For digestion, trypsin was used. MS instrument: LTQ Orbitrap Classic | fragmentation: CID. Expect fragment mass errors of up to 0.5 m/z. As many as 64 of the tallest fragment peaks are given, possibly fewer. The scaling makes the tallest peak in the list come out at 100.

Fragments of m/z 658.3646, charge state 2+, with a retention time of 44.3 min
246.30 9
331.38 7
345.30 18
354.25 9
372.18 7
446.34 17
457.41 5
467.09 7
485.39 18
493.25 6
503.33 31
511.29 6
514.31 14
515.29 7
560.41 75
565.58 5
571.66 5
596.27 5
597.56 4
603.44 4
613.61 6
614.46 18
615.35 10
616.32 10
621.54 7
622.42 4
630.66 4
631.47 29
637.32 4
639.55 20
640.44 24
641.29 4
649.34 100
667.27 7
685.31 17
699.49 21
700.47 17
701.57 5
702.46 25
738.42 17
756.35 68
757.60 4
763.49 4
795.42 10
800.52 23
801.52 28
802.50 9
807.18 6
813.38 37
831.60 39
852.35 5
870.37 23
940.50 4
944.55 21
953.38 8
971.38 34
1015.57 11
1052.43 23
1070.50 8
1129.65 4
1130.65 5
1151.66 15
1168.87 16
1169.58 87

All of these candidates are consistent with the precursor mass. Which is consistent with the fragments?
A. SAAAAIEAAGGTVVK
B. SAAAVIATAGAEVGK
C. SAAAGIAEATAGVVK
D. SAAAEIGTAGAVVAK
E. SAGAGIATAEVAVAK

A.

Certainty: 0.99
Assignments: [(246.30, "y2"), (345.30, "y3"), (446.34, "y4"), (503.33, "y5"), (560.41, "y6"), (631.47, "y7"), (702.46, "y8"), (831.60, "y9"), (944.55, "y10"), (1015.57, "y11"), (372.18, "b5"), (485.39, "b6"), (685.31, "b8"), (756.35, "b9"), (813.38, "b10"), (870.37, "b11"), (971.38, "b12"), (1070.50, "b13"), (1169.58, "b14"), (354.25, "b5-18"), (596.27, "b7-18"), (667.27, "b8-18"), (738.42, "b9-18"), (795.42, "b10-18"), (852.35, "b11-18"), (953.38, "b12-18"), (1052.43, "b13-18"), (1151.66, "b14-18"), (457.41, "a6"), (614.46, "b7 or y7-17"), (649.34, "precursor-18(2+)")]